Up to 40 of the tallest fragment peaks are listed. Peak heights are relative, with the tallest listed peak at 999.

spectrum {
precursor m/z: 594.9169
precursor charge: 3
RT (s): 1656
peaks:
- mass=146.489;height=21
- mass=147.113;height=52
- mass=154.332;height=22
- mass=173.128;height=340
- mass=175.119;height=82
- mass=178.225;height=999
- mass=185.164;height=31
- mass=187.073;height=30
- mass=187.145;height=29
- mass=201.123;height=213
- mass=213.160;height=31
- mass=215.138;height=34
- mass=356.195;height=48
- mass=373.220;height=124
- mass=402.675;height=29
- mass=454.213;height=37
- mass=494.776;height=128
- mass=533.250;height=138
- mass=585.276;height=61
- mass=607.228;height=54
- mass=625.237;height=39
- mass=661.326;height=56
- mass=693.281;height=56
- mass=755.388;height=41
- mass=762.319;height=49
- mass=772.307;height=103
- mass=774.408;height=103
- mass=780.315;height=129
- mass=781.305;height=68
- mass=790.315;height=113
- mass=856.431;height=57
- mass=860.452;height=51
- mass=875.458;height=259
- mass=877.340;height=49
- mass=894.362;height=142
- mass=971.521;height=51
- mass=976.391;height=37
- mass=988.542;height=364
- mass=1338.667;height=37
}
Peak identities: 175.119 (y1); 373.220 (y3); 533.250 (y4); 693.281 (y5); 780.315 (y6); 894.362 (y7); 790.315 (b7); 356.195 (y3-NH3); 976.391 (y8-NH3); 625.237 (b6-H2O); 772.307 (b7-H2O); 762.319 (a7)
First choice: MAEHSSFVNSC[Carbamidomethyl]C[Carbamidomethyl]PTR (confidence 99%)
Modifications: carbamidomethylation on C11 and carbamidomethylation on C12
Calculated mass: 1781.7284 Da
Mass error: +0.3 ppm
Explained intensity: 25%
Bond coverage: 7 of 14
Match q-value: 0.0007

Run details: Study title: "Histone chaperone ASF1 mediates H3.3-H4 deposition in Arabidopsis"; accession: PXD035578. Taxon: Arabidopsis thaliana. The study asks whether the Arabidopsis histone chaperone ASF1 works with the HIRA (H3.3) or CAF-1 (H3.1) deposition pathway. Immunoprecipitation-mass spectrometry of tagged ASF1A and ASF1B from inflorescences identified interacting proteins, alongside genetic, chromatin and transcriptomic analyses of asf1 mutants. The sample: strain: Col-0; method: IP-MS, 140 min gradient, Orbitrap. Protease used: trypsin. Note that fragmentation was by HCD.